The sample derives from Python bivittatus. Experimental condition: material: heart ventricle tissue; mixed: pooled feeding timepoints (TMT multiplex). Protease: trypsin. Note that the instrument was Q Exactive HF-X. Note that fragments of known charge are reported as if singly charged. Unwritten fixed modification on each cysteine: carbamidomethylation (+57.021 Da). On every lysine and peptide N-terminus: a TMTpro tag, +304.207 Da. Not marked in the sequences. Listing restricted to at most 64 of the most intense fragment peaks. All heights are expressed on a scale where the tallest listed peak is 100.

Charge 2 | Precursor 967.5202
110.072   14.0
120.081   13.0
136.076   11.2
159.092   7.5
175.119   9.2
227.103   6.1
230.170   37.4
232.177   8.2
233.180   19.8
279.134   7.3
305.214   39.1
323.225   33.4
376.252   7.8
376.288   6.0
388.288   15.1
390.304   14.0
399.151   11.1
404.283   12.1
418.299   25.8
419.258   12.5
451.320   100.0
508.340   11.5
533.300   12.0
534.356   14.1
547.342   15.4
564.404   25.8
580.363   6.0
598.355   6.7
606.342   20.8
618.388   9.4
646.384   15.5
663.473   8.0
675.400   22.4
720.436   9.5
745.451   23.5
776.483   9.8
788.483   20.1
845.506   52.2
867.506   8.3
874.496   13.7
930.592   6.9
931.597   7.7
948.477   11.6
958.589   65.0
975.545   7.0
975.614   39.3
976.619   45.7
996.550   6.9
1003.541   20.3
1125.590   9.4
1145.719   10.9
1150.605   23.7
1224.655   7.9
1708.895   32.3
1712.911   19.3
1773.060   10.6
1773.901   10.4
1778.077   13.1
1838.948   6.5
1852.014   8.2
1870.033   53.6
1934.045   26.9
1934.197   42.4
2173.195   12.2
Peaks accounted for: y1 451.32, y2 598.36, b1 419.26, b2 533.30, b3 646.38, b4 745.45, b5 874.50, b6 1003.54, b7 1150.61, y2-CH4SO 534.36, y3-CH4SO 720.44, y4-CH4SO 867.51, y5-CH4SO 996.55, y6-CH4SO 1125.59, y7-CH4SO 1224.66, a3 618.39, a6 975.55, precursor 1934.05, imm. F 120.08, imm. W 159.09, intact tag 305.21
Assignment: NNLVEEFWM[Oxidation]K
Match confidence: confident, 99%
Modified residues: oxidation on M9; Calculated monoisotopic mass: 1933.0265 Da; Precursor mass error: -0.3 ppm; Bond coverage: 9 of 9; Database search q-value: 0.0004; Protein: F-actin-monooxygenase MICAL3 isoform X1 (LOC103064154, A0A9F2WFA3); Residues: 179-188; Taxon: Python bivittatus; Precursor neutral mass: 1933.026 Da; Order taken from the database: none